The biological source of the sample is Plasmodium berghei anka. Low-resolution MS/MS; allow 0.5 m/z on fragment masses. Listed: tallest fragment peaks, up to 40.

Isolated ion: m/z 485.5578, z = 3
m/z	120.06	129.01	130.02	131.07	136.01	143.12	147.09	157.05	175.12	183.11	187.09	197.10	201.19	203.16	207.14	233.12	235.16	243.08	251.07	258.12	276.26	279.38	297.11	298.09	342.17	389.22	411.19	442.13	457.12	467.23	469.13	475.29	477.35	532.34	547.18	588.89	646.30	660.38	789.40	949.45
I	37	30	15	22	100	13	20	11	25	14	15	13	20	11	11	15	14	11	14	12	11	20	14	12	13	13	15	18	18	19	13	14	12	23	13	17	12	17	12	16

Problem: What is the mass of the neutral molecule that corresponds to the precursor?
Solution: M = (m/z − 1.00728) × 3 = 1453.652 Da.

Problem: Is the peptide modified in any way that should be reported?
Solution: Yes, the peptide is modified: carbamidomethylation on C5.

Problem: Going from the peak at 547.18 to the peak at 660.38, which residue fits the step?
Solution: Peak-to-peak difference 113.20; matches leucine or isoleucine (L/I), residue mass 113.08.

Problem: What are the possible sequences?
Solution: YDLNC(cam)EIEKDR
Posterior probability: 0.99
Other possibilities: none found

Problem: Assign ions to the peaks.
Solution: 136.01 (imm Y) | 157.05 (y1-H2O) | 175.12 (y1) | 251.07 (a2) | 389.22 (b6-H2O^2+) | 475.29 (y7^2+) | 532.34 (y8^2+) | 547.18 (y4) | 588.89 (y9^2+) | 646.30 (y10^2+) | 660.38 (y5) | 789.40 (y6) | 949.45 (y7)

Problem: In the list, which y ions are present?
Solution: y1, y4, y5, y6, y7, y8, y9 and y10.

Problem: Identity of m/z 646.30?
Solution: The peak at m/z 646.30 is the ion y10^2+, which here means the last 10 residues (DLNCEIEKDR), charge 2+.